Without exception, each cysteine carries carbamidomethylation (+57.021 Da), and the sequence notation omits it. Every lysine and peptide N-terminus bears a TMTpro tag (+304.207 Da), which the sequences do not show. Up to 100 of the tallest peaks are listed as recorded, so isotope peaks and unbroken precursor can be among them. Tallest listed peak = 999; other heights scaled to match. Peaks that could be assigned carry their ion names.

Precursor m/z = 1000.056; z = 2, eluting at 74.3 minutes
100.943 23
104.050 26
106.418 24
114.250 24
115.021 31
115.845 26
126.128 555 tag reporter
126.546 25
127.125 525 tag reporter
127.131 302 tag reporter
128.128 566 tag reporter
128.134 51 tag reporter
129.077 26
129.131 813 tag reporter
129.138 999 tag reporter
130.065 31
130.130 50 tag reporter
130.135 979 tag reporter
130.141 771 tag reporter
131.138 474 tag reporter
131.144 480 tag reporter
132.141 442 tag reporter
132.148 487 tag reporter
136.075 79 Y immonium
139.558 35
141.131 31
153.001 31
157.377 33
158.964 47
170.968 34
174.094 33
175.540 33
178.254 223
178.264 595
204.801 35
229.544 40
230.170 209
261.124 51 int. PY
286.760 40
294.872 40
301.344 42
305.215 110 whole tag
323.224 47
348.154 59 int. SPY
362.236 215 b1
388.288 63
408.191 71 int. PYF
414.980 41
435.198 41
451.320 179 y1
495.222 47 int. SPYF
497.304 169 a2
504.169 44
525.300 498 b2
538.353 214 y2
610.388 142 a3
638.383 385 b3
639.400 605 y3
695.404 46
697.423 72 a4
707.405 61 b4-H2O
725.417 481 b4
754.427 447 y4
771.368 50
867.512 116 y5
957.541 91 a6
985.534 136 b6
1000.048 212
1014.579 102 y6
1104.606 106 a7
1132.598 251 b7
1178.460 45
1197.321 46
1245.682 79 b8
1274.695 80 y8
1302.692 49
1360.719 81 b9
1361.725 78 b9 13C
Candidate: GYISPYFIN(+0.98)TSK (firm, 99%)
Mods: deamidation on N9
Theoretical neutral mass: 1998.0959 Da
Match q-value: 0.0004
Protein match: 60 kDa heat shock protein, mitochondrial (Hspd1, P63038)
Taxon: Mus musculus
Neutral mass: 1998.097 Da
Residues whose order the peaks leave open: P5-Y6

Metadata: The sample comes from Mus musculus. Digest: trypsin. The fragmentation method was HCD, and the measurements were made on Orbitrap Fusion Lumos.